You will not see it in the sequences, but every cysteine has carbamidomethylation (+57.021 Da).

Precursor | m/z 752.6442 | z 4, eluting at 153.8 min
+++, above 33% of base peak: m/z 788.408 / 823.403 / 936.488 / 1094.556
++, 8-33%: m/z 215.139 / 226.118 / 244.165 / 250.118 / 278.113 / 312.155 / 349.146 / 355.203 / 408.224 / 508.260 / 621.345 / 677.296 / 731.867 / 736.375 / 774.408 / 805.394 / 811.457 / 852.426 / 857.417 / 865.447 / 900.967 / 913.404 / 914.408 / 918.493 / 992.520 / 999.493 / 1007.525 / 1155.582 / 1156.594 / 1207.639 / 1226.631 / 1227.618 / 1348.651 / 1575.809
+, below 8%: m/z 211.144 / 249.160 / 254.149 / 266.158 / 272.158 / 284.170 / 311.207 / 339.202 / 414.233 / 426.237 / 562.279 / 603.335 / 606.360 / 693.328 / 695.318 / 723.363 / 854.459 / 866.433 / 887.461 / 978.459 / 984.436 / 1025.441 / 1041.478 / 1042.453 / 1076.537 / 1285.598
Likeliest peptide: KVADALANAAGHLDDLPGALSALSDLH(ox)AHK
Conf.: moderate, 75%
Fragment annotation: y2 +HK at 284.170, y4 +H(ox)A at 508.260, y5 +L at 621.345, y6 +D at 736.375, y7 +S at 823.403, y8 +L at 936.488, y9 +A at 1007.525, y10 +S at 1094.556, y11 +L at 1207.639, b4 at 414.233, b15^2 at 731.867, b16 +L at 1575.809, b16^2 at 788.408, b18^2 +PG at 865.447, b19^2 +A at 900.967, y2-H2O at 266.158, y7-H2O at 805.394, y10-H2O at 1076.537, b2-NH3 at 211.144, internal PGA at 226.118, internal ALS-H2O at 254.149, internal ALS at 272.158, internal LPGA at 339.202, internal PGALS at 426.237

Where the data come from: Digestion enzyme: trypsin. Tandem mass spectra were obtained on Q Exactive Plus.